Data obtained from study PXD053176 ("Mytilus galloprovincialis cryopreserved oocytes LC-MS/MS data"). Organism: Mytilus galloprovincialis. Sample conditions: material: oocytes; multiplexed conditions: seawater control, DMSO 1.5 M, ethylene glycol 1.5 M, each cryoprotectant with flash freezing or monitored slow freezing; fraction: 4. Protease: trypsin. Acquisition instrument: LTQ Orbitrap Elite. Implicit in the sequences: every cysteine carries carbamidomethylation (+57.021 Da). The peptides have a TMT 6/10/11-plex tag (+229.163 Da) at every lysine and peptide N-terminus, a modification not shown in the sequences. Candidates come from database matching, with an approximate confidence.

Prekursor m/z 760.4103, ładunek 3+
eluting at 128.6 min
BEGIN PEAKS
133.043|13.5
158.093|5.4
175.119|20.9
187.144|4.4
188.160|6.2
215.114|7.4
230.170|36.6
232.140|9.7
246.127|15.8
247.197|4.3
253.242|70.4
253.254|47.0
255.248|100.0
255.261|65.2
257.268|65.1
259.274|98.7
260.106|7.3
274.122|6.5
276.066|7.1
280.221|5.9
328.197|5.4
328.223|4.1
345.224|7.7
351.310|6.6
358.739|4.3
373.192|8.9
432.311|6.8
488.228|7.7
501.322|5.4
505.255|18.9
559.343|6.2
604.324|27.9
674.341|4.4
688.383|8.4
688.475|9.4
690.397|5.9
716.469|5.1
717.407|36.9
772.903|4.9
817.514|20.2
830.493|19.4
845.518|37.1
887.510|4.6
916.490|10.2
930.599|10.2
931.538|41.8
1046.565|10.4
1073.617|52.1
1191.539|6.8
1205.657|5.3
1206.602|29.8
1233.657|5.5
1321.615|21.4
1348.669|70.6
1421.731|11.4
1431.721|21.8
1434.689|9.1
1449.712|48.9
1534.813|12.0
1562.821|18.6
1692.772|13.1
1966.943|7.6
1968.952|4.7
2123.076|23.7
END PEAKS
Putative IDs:
  KEEIDCDTLLVCIGR (99%)
PTMs: only the fixed ones
Precursor mass error: +1.0 ppm
Bonds covered: 14 of 14
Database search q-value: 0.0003
Protein's organism: Mytilus galloprovincialis
Residues the ladder does not order: none
Ions assigned: 1348.669 b7, 1073.617 b5, 1449.712 b8, 931.538 y8, 845.518 b3, 717.407 y6, 230.170 cleaved tag, 1206.602 y10, 604.324 y5, 1431.721 b8-H2O, 1321.615 y11, 175.119 y1, 817.514 a3, 830.493 y7, 505.255 y4, 1562.821 b9, 246.127 internal CI-CO, 133.043 C(cam) immonium, 1692.772 y14, 1534.813 a9, 1421.731 a8, 1046.565 y9, 232.140 y2, 688.475 a2, 1434.689 y12, 373.192 internal LVC, 345.224 y3, 488.228 y4-NH3, 215.114 y2-NH3, 260.106 internal VC, 276.066 internal DC, 274.122 internal CI, 1233.657 b6, 158.093 y1-NH3, 328.197 y3-NH3, 1205.657 a6, 716.469 b2, 772.903 b9-H2O++, 358.739 b2++, 328.223 internal TLL